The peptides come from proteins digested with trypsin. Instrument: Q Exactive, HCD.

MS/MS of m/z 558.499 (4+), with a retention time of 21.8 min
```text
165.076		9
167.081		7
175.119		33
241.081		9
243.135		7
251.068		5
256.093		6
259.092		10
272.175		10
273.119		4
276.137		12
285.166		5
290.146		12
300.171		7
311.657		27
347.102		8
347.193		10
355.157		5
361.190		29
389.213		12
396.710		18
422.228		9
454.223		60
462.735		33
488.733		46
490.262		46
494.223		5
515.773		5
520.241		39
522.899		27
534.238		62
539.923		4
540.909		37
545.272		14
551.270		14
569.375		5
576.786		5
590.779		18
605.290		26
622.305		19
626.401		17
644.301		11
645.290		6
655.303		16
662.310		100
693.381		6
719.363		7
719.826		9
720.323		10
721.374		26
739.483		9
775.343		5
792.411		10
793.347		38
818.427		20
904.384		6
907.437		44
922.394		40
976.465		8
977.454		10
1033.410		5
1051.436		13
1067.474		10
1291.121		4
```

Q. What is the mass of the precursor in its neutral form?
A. By the relation M = (m/z − 1.00728) × 4, M is 2229.967 Da.

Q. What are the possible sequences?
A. RQHEAVADC(+57.02)LEEMGDTVDR
Confidence: almost certain, 99%

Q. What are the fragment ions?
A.
ion	m/z
y1	175.119
EE-H2O internal	241.081
LE internal	243.135
EE internal	259.092
y2-NH3	273.119
b4++	276.137
b2	285.166
y2	290.146
b5++	311.657
ADC(+57.02) internal	347.102
b6++	361.190
y3	389.213
b7++	396.710
b3	422.228
b8++	454.223
y4	490.262
b9++	534.238
b4	551.270
b10++	590.779
y5	605.290
b5	622.305
y6-H2O	644.301
y6-NH3	645.290
b11++	655.303
y6	662.310
a6	693.381
b12++	719.826
b12++ isotope	720.323
b6	721.374
y7-H2O	775.343
b7	792.411
y7	793.347
y8-H2O	904.384
b8	907.437
y8	922.394
y9	1051.436
b9	1067.474

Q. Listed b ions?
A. b2, b3, b4, b5, b6, b7, b8, b9, b10, b11 and b12.

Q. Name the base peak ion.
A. m/z 662.310 is labelled y6, which refers to the last 6 residues (GDTVDR), charge 1+.